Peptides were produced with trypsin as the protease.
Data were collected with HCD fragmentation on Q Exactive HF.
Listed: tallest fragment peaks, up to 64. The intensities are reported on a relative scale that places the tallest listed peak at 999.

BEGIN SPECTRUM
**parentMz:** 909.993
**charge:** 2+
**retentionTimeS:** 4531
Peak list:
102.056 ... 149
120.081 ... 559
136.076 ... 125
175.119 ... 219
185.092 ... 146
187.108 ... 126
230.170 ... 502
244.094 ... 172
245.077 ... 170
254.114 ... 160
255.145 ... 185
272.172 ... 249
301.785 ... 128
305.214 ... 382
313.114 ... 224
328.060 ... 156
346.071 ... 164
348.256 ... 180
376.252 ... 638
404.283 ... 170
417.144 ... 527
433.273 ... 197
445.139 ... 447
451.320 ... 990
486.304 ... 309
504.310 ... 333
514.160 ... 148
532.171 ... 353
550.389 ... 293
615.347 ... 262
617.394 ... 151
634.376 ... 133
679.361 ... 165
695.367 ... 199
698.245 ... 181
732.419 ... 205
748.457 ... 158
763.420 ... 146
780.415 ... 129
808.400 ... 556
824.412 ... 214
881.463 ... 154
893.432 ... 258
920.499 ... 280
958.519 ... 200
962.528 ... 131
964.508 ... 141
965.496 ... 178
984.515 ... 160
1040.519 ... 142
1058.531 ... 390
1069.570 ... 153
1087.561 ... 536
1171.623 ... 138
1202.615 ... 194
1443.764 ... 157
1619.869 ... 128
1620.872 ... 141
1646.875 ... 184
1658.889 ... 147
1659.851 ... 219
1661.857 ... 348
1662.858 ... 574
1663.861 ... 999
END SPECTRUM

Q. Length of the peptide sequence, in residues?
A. 13 amino acid residues.

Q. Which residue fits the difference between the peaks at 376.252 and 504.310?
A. The residue matching the gap of 128.058 is glutamine (Q), residue mass 128.059.

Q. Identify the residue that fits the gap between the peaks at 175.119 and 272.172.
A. The gap amounts to 97.053; the matching residue is proline (P) at residue mass 97.053.

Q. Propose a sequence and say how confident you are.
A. [+304.2071]-AQIDETLEEITPR [almost certain, 99%]

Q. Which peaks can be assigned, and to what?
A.
376.252: b1
1087.561: y9
305.214: whole tag
504.310: b2
486.304: y4
615.347: y5
272.172: y2
175.119: y1
732.419: b4
958.519: y8
255.145: y2-NH3
348.256: a1
617.394: b3
102.056: immonium E

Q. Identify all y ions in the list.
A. y1, y2, y4, y5, y8 and y9.

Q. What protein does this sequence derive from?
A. Protein ACCUMULATION AND REPLICATION OF CHLOROPLASTS 6, chloroplastic (ARC6, Q9FIG9), residues 257 to 269 (not unique: other genes encoding it, 5).